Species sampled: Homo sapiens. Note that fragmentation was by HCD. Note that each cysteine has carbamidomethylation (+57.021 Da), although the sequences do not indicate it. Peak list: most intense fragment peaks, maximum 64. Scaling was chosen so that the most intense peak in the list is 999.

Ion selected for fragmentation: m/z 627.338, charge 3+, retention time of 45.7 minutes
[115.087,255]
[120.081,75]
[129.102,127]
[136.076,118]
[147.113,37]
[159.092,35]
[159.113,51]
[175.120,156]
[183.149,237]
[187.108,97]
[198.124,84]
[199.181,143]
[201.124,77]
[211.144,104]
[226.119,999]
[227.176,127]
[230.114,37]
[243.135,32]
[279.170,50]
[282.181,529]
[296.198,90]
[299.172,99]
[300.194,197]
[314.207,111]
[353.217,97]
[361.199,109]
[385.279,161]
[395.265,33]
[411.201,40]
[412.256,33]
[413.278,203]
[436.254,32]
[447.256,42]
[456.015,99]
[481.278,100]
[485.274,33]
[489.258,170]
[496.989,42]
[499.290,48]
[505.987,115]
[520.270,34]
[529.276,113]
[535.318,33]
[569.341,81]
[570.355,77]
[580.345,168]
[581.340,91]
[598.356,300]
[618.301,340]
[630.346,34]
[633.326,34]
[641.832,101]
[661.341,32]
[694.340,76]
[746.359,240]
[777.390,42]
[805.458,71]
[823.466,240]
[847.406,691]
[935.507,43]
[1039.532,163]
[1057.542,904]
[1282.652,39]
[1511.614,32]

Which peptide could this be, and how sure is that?
VSLLGQPQPLTQEQWR
Confidence in the match: almost certain

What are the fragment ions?
175.12 (y1), 361.20 (y2), 489.26 (y3), 618.30 (y4), 746.36 (y5), 847.41 (y6), 1057.54 (y8), 529.28 (y8^2), 1282.65 (y10), 641.83 (y10^2), 187.11 (b2), 300.19 (b3), 413.28 (b4), 598.36 (b6), 823.47 (b8), 1039.53 (y8-H2O), 520.27 (y8-H2O^2), 282.18 (b3-H2O), 395.27 (b4-H2O), 580.35 (b6-H2O), 805.46 (b8-H2O), 159.11 (a2), 385.28 (a4), 183.15 (int(PL-CO)), 198.12 (int(QP-CO)), 199.18 (int(LL-CO)), 201.12 (int(SL)), 211.14 (int(PL)), 226.12 (int(QP)), 227.18 (int(LL)), 230.11 (int(TQ)), 296.20 (int(SLL-H2O)), 299.17 (int(LGQ)), 314.21 (int(SLL)), 411.20 (int(GQPQ)), 412.26 (int(LLGQ)), 436.25 (int(PQPL)), 159.09 (imm. W)

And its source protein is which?
Connector enhancer of kinase suppressor of ras 1 (CNKSR1, Q969H4), residues 589 to 604.

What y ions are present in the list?
y1, y2, y3, y4, y5, y6, y8 and y10.

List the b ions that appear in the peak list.
b2, b3, b4, b6 and b8.

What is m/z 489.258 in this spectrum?
Ion: y3. m/z: 489.258. Corresponds to the last 3 residues (QWR), charge 1+.